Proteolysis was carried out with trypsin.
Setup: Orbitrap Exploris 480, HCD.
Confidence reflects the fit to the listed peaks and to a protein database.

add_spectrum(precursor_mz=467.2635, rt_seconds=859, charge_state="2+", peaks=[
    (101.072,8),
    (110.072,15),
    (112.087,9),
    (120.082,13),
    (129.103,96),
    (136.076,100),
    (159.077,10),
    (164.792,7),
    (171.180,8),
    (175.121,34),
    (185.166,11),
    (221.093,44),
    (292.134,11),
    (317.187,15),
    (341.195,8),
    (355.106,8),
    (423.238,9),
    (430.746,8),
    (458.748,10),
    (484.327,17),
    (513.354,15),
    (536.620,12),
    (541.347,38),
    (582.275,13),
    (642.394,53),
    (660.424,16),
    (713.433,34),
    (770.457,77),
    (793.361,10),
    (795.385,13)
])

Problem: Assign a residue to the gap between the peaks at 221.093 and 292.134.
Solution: Taking the difference yields 71.041, in agreement with alanine (A), residue mass 71.037.

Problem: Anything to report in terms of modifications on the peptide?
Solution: Negative.

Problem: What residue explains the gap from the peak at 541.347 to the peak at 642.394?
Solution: Between the peaks lies a gap of 101.047, matching threonine (T), for which the residue mass is 101.048.

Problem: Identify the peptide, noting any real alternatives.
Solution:
1. YGATGPVIR [99%]

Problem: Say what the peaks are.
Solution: y1 = 175.121; y4 = 484.327; y5 = 541.347; y6 = 642.394; y7 = 713.433; y8 = 770.457; b2 = 221.093; b3 = 292.134; p-NH3^2 = 458.748; int. TG = 159.077; R-NH3 immonium = 112.087; Y immonium = 136.076

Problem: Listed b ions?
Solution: b2 and b3.

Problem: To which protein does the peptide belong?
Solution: NADH-quinone oxidoreductase subunit D (nuoD, A0A4P6HLG8, Solidesulfovibrio carbinolicus), residues 233 to 241.

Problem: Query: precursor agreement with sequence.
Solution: We calculate m/z 467.2613, so the error is +4.8 ppm.